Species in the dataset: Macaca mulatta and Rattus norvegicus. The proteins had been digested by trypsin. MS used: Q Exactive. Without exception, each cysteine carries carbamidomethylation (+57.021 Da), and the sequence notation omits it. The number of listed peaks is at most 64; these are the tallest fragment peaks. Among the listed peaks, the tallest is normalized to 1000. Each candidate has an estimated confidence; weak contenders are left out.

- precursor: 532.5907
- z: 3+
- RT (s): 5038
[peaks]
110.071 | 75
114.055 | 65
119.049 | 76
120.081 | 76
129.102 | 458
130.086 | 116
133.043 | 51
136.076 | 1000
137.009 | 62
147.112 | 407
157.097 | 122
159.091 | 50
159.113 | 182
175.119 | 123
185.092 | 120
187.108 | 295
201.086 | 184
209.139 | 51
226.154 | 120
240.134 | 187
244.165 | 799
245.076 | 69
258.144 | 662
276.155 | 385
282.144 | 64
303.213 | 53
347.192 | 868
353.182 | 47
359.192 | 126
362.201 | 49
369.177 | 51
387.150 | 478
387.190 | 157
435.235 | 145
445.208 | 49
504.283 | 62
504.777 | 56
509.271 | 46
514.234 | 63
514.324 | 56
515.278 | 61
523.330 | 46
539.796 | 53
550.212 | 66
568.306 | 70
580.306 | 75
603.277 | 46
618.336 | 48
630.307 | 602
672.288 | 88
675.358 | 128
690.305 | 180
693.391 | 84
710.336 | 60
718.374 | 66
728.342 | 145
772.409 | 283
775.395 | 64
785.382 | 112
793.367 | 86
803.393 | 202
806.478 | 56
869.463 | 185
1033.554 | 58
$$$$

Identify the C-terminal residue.
Lysine, written K.

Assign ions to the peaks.
y(1) = 147.11 | y(2) = 244.17 | y(3) = 359.19 | y(6) = 630.31 | y(7) = 793.37 | b(2) = 185.09 | b(3) = 282.14 | b(4) = 369.18 | b(7) = 690.31 | b(8) = 803.39 | y(1)-18 = 129.10 | y(1)-17 = 130.09 | y(2)-18 = 226.15 | b(8)-18 = 785.38 | a(2) = 157.10 | a(8) = 775.40 | PSSD internal = 387.15 | PPSY internal = 445.21 | PPSYSA internal = 603.28 | imm. Y = 136.08

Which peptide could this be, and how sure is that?
SPPSYSALYPSSDPK (0.99)

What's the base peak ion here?
That's imm. Y at m/z 136.076, in other words the immonium ion of tyrosine.

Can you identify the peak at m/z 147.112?
Peak m/z 147.112 -> y(1): the last residue (K), charge 1+.

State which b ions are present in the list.
b2, b3, b4, b7 and b8.

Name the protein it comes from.
N-deacetylase and N-sulfotransferase 1 (NDST1, F6PL92, Macaca mulatta), residues 580 to 594; the same sequence is also encoded elsewhere (other genes: 2).